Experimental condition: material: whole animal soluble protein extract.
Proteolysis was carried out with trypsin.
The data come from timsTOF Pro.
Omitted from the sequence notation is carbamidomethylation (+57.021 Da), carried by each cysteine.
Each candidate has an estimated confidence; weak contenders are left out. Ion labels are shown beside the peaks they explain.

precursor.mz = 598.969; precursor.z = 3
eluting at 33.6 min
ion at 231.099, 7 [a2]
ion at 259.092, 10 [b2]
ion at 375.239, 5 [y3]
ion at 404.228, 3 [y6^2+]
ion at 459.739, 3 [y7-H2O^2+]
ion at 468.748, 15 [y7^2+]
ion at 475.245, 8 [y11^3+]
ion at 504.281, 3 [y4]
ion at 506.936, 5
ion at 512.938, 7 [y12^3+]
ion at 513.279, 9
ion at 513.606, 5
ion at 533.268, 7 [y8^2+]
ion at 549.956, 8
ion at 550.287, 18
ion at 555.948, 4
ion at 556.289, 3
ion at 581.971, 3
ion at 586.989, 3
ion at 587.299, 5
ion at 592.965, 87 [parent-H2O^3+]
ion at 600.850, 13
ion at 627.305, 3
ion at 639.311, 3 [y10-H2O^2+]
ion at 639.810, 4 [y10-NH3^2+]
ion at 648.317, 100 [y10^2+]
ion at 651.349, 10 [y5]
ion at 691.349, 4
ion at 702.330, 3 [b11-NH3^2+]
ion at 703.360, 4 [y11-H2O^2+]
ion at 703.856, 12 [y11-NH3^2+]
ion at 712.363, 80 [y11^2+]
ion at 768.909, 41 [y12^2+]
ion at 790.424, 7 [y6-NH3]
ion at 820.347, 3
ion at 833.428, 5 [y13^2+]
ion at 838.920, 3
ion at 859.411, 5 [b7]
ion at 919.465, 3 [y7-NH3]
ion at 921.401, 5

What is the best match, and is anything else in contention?
1. EEIKTEEERFEISR - 0.99